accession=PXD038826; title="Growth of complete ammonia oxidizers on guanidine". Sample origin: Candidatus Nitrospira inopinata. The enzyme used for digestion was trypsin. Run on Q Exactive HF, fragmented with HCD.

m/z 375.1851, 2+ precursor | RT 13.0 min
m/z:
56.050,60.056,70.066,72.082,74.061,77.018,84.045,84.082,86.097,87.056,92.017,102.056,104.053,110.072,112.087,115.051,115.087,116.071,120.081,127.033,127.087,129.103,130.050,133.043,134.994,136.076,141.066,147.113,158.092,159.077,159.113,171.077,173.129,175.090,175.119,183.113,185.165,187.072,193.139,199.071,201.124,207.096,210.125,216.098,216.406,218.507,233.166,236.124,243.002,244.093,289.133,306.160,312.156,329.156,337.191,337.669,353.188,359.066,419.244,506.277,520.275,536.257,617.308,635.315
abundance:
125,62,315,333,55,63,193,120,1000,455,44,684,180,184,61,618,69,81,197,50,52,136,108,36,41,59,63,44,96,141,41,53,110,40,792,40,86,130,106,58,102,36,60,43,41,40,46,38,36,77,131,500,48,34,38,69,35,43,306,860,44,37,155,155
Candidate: GGESLMR
Confidence in the match: secure
Next best: n/a
Error: +2.5 ppm; Intensity explained: 68%; Cleavages seen: 5 of 6; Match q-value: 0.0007; Source protein: Gamma-glutamyl phosphate reductase (proA, A0A0S4KTQ8); Protein positions: 220-226; Precursor neutral mass: 748.356 Da
Matched peaks:
175.119	y(1)
306.160	y(2)
419.244	y(3)
506.277	y(4)
635.315	y(5)
115.051	b(2)
244.093	b(3)
158.092	y(1)-NH3
289.133	y(2)-NH3
617.308	y(5)-H2O
337.669	y(6)-H2O++
87.056	a(2)
216.098	a(3)
159.077	internal GE-CO
173.129	internal SL-CO
183.113	internal SL-H2O
187.072	internal GE
201.124	internal SL
84.045	imm. E-H2O
86.097	imm. L/I
102.056	imm. E
104.053	imm. M
112.087	imm. R-NH3